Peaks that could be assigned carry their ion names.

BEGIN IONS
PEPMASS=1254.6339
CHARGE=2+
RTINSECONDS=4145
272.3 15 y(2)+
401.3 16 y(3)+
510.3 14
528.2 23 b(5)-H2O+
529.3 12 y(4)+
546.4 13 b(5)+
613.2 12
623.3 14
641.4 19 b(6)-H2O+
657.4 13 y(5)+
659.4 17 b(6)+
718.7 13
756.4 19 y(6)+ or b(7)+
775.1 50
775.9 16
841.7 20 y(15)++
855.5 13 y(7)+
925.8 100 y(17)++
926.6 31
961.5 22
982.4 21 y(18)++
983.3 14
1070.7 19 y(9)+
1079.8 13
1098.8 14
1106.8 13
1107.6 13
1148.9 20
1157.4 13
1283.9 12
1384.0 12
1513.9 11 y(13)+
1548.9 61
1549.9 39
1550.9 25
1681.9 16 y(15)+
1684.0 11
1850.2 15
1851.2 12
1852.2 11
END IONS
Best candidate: ESIDTLPAPATENVSQVVQQEPR
Probability correct: 99%
PTMs: none | Chemical formula: C106H174N30O40 | Bond coverage: 10 of 22 | Protein match: Zinc finger protein VAR3, chloroplastic (VAR3, Q8S9K3) | Protein positions: 625-647 | Observed mass: 2507.253 Da | Stretches of unproven order: E1-T5, P7-A8, P9-A10, T11-V14, S15-Q16, P22-R23

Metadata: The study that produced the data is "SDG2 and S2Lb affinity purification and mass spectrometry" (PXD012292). Sample from Arabidopsis thaliana. Affinity purification-mass spectrometry was used to identify proteins interacting with the Arabidopsis histone H3K4 methyltransferase SDG2 and the COMPASS-like subunit S2Lb. Immunoprecipitates from myc-SDG2 and S2Lb-GFP expressing seedlings were compared with wild-type seedling controls across biological replicates. Enzyme: trypsin. MS instrument: Orbitrap Fusion. Low-resolution MS/MS; allow 0.5 m/z on fragment masses.